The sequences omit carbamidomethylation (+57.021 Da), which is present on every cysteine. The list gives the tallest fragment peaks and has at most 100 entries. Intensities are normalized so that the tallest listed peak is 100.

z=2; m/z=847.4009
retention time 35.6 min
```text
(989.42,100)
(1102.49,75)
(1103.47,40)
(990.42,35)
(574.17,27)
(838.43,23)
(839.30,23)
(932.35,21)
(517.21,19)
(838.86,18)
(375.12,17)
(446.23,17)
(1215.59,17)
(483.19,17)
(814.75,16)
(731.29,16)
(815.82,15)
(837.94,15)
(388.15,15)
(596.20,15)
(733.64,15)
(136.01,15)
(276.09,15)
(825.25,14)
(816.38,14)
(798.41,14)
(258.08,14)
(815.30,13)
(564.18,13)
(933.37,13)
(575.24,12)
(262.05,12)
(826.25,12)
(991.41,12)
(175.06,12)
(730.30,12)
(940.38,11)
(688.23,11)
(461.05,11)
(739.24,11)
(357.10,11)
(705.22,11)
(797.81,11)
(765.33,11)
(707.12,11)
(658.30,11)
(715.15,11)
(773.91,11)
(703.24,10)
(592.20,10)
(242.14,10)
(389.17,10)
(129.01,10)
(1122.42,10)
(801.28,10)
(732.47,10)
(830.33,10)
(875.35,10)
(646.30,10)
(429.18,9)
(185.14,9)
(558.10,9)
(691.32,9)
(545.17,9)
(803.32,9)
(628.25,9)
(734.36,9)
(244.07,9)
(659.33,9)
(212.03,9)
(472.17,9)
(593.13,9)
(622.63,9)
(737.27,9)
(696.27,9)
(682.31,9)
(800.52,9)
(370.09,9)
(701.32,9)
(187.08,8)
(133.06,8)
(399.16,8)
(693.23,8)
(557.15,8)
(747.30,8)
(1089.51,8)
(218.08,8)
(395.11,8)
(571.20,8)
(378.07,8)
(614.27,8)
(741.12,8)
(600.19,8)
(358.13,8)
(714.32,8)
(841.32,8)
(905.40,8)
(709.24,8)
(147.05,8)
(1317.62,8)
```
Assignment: GCCTIIGGGDSVAAVEK, 99%
Modified residues: only the fixed ones
Chemical formula: C68H116N20O26S2
Calculated mass: 1692.7811 Da
Precursor error: +3.6 ppm
Bond coverage: 13 of 16
Order not shown by the fragments: G1-C2, G9-D10, S11-V12
Interpreted peaks: 129.01 -> y1-H2O | 147.05 -> y1 | 218.08 -> b2 | 258.08 -> y2-H2O | 276.09 -> y2 | 375.12 -> y3 | 378.07 -> b3 | 429.18 -> y4-NH3 or y9-H2O²⁺ | 446.23 -> y4 | 461.05 -> b4-H2O | 517.21 -> y5 | 564.18 -> a5 | 574.17 -> b5-H2O | 575.24 -> b5-H2O+i | 592.20 -> b5 | 703.24 -> y7 | 705.22 -> b6 | 734.36 -> a7 | 801.28 -> b8-H2O or y8-NH3 | 838.43 -> prec-H2O²⁺ | 875.35 -> y9 | 932.35 -> y10 | 933.37 -> y10+i | 989.42 -> y11 | 990.42 -> y11+i | 1102.49 -> y12 | 1103.47 -> y12+i | 1215.59 -> y13

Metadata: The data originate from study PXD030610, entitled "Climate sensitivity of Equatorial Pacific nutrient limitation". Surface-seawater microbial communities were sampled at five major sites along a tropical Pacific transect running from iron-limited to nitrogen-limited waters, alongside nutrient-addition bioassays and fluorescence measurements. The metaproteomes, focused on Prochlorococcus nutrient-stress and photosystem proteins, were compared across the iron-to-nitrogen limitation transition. Experimental condition: organism: marine plankton community; material: filtered near-surface seawater particles. The protein sample was treated with trypsin for digestion. The spectra were recorded on Orbitrap Fusion. The fragment scans are low resolution (about ±0.5 m/z).